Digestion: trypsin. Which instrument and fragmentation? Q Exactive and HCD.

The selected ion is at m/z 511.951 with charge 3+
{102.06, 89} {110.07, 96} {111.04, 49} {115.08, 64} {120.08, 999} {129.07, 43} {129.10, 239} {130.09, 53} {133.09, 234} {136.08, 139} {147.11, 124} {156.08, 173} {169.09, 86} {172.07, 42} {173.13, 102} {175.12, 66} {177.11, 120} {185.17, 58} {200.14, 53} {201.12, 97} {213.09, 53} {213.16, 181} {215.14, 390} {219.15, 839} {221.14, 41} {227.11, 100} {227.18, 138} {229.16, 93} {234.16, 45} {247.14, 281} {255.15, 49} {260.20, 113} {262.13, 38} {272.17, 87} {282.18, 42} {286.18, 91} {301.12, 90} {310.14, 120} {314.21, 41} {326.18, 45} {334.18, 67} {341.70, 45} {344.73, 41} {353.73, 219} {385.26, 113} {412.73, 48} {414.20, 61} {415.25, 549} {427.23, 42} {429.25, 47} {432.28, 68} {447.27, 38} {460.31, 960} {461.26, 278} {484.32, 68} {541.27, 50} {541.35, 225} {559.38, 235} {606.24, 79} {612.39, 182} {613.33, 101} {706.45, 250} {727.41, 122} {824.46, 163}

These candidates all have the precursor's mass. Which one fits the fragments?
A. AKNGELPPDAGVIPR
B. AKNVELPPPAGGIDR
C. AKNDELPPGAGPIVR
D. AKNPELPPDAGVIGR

AKNGELPPDAGVIPR, candidate A. Matched b and y ions per candidate: 12 for A, 2 for B, 5 for C and 2 for D.

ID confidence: 99%
Peaks accounted for: 102.06: immonium E, 175.12: y1+, 200.14: b2+, 234.16: y4-NH3++, 255.15: y2-NH3+, 272.17: y2+, 385.26: y3+, 412.73: y8++, 461.26: y9++, 484.32: y4+, 541.35: y5+, 612.39: y6+, 613.33: b6+, 727.41: y7+, 824.46: y8+